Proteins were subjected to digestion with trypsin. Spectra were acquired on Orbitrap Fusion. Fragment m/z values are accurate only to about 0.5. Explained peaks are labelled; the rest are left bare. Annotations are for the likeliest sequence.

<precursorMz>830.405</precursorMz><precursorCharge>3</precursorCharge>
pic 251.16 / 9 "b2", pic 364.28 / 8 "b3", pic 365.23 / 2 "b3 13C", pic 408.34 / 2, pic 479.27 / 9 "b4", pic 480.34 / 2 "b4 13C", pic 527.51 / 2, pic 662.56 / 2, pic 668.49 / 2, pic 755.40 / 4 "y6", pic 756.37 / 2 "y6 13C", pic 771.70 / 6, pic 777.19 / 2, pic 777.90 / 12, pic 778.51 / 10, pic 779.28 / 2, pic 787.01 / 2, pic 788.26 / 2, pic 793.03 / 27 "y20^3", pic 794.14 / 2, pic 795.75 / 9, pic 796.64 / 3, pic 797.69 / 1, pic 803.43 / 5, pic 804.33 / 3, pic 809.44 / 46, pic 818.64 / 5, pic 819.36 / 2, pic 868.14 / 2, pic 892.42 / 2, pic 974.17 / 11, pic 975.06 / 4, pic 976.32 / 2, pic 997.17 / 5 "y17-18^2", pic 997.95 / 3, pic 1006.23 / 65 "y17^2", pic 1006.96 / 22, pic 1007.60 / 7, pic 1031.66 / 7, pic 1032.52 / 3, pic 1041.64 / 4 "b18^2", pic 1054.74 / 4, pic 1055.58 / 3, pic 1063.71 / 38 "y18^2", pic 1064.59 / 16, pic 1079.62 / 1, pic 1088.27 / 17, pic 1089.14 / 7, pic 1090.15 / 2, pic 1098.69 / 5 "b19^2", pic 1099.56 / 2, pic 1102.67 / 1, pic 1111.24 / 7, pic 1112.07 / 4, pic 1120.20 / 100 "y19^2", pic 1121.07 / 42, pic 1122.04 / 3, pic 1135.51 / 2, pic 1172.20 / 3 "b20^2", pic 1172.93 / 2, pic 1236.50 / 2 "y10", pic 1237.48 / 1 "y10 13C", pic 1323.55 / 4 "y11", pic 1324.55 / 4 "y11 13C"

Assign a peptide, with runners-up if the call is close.
IHIDPC[Carbamidomethyl]VM[Oxidation]ALSTENHSFLNFK (prob. 0.99)

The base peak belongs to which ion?
The m/z 1120.20 peak is y19^2, meaning the last 19 residues (IDPCVMALSTENHSFLNFK), charge 2+.

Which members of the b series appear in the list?
b2, b3, b4, b18, b19 and b20.

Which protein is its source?
Methylcorrinoid:tetrahydrofolate methyltransferase (mtqA, P0DX08), residues 159 to 179.